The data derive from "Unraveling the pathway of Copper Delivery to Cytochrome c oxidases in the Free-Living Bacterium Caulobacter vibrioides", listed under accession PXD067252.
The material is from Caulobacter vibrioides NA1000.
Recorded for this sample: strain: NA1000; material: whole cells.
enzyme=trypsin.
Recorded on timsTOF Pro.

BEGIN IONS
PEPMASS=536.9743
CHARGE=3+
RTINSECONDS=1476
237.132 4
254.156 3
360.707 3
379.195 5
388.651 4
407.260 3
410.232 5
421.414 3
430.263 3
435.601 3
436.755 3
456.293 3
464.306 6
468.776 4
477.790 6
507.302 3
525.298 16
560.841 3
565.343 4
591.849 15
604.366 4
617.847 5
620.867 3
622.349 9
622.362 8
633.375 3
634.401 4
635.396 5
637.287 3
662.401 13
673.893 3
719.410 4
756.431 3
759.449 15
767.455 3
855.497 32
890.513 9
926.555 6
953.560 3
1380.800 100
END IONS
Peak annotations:
525.298,y5
622.362,y6 +P
719.410,y7 +P
591.849,y11++
1380.800,y13 +PT
890.513,b8
410.232,y4-H2O
507.302,y5-H2O
633.375,y12-H2O++
436.755,b8-H2O++
379.195,int. PPPS
662.401,int. PTPRPI
Putative peptide: VEPTPRPIPPPPPSK (prob. 90%)
PTMs: none
Calculated monoisotopic mass: 1607.9035 Da
Precursor mass error: -1.5 ppm
Share of listed intensity explained: 54%
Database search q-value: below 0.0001
Neutral mass: 1607.901 Da
Order taken from the database: V1-E2, P3-T4, P5-I8, P11-K15